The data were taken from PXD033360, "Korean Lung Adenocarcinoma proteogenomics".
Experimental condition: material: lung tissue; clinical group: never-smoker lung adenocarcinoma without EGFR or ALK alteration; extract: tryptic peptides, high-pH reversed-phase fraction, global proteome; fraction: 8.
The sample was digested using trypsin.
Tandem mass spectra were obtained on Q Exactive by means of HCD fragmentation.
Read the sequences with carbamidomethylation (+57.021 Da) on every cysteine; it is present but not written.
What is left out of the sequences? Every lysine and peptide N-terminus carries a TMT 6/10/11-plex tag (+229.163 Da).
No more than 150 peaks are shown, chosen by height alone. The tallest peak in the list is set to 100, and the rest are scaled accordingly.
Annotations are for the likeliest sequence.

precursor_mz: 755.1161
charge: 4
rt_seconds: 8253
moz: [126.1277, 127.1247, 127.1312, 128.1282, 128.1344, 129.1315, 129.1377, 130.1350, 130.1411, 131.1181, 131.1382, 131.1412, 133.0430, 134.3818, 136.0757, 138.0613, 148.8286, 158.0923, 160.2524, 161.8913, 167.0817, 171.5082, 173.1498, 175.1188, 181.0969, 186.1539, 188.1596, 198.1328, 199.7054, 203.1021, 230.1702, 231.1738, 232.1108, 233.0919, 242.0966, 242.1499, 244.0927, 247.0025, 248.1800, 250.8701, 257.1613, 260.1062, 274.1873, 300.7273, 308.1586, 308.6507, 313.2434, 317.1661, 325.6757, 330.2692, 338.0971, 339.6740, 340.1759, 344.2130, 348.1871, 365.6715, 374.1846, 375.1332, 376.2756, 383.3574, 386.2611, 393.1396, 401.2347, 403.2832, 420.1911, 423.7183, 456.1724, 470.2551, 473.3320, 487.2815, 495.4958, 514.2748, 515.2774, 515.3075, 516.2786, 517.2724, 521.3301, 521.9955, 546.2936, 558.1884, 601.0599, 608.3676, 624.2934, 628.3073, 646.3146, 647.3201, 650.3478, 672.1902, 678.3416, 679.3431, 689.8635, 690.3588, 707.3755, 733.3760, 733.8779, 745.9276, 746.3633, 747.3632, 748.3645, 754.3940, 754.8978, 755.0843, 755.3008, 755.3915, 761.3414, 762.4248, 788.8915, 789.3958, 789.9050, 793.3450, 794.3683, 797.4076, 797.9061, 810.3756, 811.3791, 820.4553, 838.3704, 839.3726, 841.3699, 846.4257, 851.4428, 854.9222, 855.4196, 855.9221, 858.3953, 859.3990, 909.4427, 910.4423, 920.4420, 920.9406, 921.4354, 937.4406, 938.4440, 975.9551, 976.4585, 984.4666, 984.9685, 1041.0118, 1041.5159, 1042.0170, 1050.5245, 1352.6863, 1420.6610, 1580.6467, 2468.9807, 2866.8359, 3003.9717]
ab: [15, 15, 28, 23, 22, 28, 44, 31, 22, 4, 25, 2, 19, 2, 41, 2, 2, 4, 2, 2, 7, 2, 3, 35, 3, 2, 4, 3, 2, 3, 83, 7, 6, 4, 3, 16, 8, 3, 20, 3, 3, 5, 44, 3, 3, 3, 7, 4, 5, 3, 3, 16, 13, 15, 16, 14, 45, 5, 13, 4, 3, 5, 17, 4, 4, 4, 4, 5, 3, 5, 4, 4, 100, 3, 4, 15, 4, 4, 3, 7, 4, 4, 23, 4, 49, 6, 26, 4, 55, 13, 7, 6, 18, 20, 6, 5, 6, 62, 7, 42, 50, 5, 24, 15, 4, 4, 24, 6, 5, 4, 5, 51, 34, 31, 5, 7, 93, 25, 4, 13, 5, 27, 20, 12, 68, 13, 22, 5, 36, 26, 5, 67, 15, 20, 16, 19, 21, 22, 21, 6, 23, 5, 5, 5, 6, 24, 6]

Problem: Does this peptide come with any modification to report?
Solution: None.

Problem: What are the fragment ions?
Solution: 175.12 (y1 +R), 274.19 (y2 +V), 517.27 (y4 +NE), 646.31 (y5 +E), 761.34 (y6 +D), 858.40 (y7 +P), 689.86 (y9++ +YK), 733.38 (y10++ +S), 797.41 (y11++ +Q), 854.92 (y12++ +D), 920.44 (y13++ +M), 984.47 (y14++ +Q), 1041.01 (y15++ +L), 344.21 (b1 +N), 401.23 (b2 +G), 515.28 (b3 +N), 678.34 (b4 +Y), 838.37 (b5 +C), 937.44 (b6 +V), 1050.52 (b7 +L), 158.09 (y1-NH3), 257.16 (y2-NH3), 628.31 (y5-H2O), 841.37 (y7-NH3), 788.89 (y11-NH3++), 975.96 (y14-NH3++), 487.28 (a3), 650.35 (a4), 810.38 (a5), 909.44 (a6), 232.11 (CV-CO internal), 242.15 (LQ internal), 244.09 (DQ internal), 260.11 (CV internal), 375.13 (QMD internal), 456.17 (PDEN internal), 521.33 (YK internal), 133.04 (imm. C(cam)), 136.08 (imm. Y), 230.17 (intact tag), 126.13 (reporter), 127.12 (reporter), 127.13 (reporter), 128.13 (reporter), 128.13 (reporter), 129.13 (reporter), 129.14 (reporter), 130.14 (reporter), 130.14 (reporter), 131.14 (reporter), 131.14 (reporter), 231.17 (intact tag M+1), 516.28 (b3 M+1), 647.32 (y5 M+1), 679.34 (b4 M+1), 690.36 (y9++ M+1), 733.88 (y10++ M+1), 789.40 (y11-NH3++ M+1), 797.91 (y11++ M+1), 811.38 (a5 M+1), 839.37 (b5 M+1), 855.42 (y12++ M+1), 855.92 (y12++ M+2), 859.40 (y7 M+1), 910.44 (a6 M+1), 920.94 (y13++ M+1), 921.44 (y13++ M+2), 938.44 (b6 M+1), 976.46 (y14-NH3++ M+1), 984.97 (y14++ M+1), 1041.52 (y15++ M+1), 1042.02 (y15++ M+2)

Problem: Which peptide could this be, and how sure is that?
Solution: NGNYCVLQMDQSYKPDENEVR, probability 0.99

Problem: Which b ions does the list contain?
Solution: b1, b2, b3, b4, b5, b6 and b7.

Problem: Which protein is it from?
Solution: Bifunctional purine biosynthesis protein ATIC (ATIC, P31939), residues 359 to 379.